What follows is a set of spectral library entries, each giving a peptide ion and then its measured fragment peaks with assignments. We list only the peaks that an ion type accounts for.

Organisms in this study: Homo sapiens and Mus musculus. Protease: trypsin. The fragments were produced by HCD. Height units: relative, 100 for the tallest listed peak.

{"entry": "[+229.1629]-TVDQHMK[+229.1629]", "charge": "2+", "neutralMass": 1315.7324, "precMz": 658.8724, "masses": [110.071, 230.170, 269.106, 303.223, 331.219, 376.277, 402.294, 430.288, 507.318, 545.315, 644.375, 673.374, 755.406, 772.435, 782.442, 810.432, 887.465, 986.533], "heights": [10, 100, 4, 10, 24, 53, 6, 12, 30, 59, 20, 25, 13, 20, 10, 16, 10, 8], "ion": ["imm(H)", "tag ion", "int HM", "a1", "b1", "y1", "a2", "b2", "y2", "b3", "y3", "b4", "y4-NH3", "y4", "a5", "b5", "y5", "y6"]}
P(correct): 0.99

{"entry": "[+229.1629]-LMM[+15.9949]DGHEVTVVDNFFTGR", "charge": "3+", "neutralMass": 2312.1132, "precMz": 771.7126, "masses": [110.071, 120.080, 167.092, 175.118, 195.086, 201.122, 230.169, 267.107, 315.259, 333.187, 343.253, 377.147, 465.721, 474.292, 530.242, 579.779, 580.282, 621.298, 627.325, 672.356, 724.347, 729.377, 736.352, 741.365, 793.375, 856.392, 955.458, 1054.527, 1155.573, 1254.636, 1383.676], "heights": [92, 26, 16, 22, 23, 12, 54, 18, 18, 9, 33, 11, 69, 26, 100, 14, 18, 45, 11, 44, 15, 63, 24, 76, 73, 40, 57, 47, 73, 56, 35], "ion": ["imm(H)", "imm(F)", "int GH-CO", "y1", "int GH", "int VT", "tag ion", "int HE", "a1", "y3", "b1", "int DNF", "b6^2", "b2", "b7^2", "b8^2", "b8^2 M+1", "b9-H2O^2", "y5", "b4-CH4SO", "y6-NH3", "b5-CH4SO", "b4", "y6", "b5", "y7", "y8", "y9", "y10", "y11", "y12"]}
P(correct): 0.98

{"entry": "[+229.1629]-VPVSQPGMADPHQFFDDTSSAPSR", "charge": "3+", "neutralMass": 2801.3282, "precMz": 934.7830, "masses": [110.071, 120.079, 155.080, 169.097, 169.133, 175.119, 197.128, 207.123, 230.170, 235.118, 245.124, 266.124, 284.159, 286.123, 301.243, 329.238, 342.178, 359.205, 363.176, 412.220, 430.240, 472.185, 510.247, 517.276, 525.359, 604.300, 612.389, 688.326, 705.352, 712.449, 722.441, 740.447, 796.349, 820.377, 1082.473, 1211.615, 1229.533, 1339.596, 1340.571, 1357.598, 1494.666, 1591.703], "heights": [18, 3, 5, 3, 10, 19, 8, 23, 100, 59, 4, 8, 5, 5, 39, 56, 13, 14, 9, 8, 9, 33, 4, 6, 10, 5, 13, 5, 35, 9, 8, 31, 7, 21, 22, 23, 27, 6, 17, 18, 5, 15], "ion": ["imm(H)", "imm(F)", "int PG", "int AP", "int PV-CO", "y1", "int PV", "int PH-CO", "tag ion", "int PH", "y2-NH3", "int HQ", "int PVS", "int PGM", "a1", "b1", "y3-NH3", "y3", "int PHQ", "int PVSQ", "y4", "int PGMAD", "int PHQF", "y5", "b3", "y6", "b4", "y7-NH3", "y7", "a5", "b5-H2O", "b5", "y14^2", "y8", "y10", "b10", "y11", "y12-H2O", "y12-NH3", "y12", "y13", "y14"]}
P(correct): 0.99

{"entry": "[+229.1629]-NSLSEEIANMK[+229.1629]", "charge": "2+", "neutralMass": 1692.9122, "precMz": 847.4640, "masses": [217.082, 230.170, 316.218, 344.212, 346.124, 376.275, 431.244, 507.315, 516.333, 544.328, 603.368, 621.357, 631.359, 632.345, 692.392, 732.410, 742.386, 760.399, 805.476, 838.447, 838.948, 861.452, 872.413, 889.440, 934.516, 1002.524, 1045.553, 1063.563, 1073.560, 1132.585, 1150.583, 1170.581, 1187.603, 1263.660, 1318.660], "heights": [3, 100, 7, 23, 4, 36, 31, 20, 10, 20, 3, 17, 13, 2, 23, 6, 3, 20, 13, 7, 14, 9, 3, 45, 9, 17, 3, 7, 17, 3, 13, 3, 13, 3, 4], "ion": ["int SE", "tag ion", "a1", "b1", "int SEE", "y1", "b2", "y2", "a3", "b3", "a4", "y3", "b4", "y9^2", "y4", "a5", "b5-H2O", "b5", "y5", "parent-H2O^2", "parent-NH3^2", "a6", "b6-NH3", "b6", "y6", "b7", "y7-H2O", "y7", "b8", "y8-H2O", "y8", "b9-NH3", "b9", "y9", "b10"]}
P(correct): 0.99